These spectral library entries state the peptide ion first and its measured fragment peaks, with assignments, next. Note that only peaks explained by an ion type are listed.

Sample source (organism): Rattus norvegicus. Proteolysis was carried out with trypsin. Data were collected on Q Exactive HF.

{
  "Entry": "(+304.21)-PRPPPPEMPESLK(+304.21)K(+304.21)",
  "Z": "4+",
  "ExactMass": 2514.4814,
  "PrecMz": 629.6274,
  "masses": [305.214,451.320,541.341,558.369,638.394,849.526,883.621,1047.627,1075.622,1083.738,1178.668,1206.662,1212.780,1309.834,1404.764,1432.758,1440.875,1501.777,1519.789,1604.884,1632.874,1666.970,1764.021,1861.073,1958.125,2065.173,2515.488],
  "heights": [7,15,10,12,10,9,4,14,50,7,15,38,3,24,4,16,5,4,10,9,6,8,14,4,7,7,100],
  "assignment": ["whole tag","y1","b2-NH3","b2","b3-NH3","b5","y2","a7","b7","y4","a8","b8","y5","y6","a10","b10","y7","b11-H2O","b11","a12","b12","y9","y10","y11","y12","b13","prec"]
}
Reliability: 0.99